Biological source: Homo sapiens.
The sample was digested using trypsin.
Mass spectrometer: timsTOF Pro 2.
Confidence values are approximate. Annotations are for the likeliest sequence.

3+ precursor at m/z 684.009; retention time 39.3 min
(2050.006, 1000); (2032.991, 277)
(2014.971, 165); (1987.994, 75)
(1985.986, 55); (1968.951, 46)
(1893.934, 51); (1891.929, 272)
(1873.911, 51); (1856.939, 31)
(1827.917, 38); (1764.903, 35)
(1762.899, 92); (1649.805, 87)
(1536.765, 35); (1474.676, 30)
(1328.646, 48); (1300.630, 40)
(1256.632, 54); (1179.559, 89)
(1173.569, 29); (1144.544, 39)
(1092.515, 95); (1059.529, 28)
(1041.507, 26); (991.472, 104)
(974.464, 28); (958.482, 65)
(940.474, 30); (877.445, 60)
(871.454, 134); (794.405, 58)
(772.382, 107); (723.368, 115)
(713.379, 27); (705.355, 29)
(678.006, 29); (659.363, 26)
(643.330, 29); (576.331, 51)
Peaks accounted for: no ion series assigned
First choice: no confident match
Precursor neutral mass: 2049.005 Da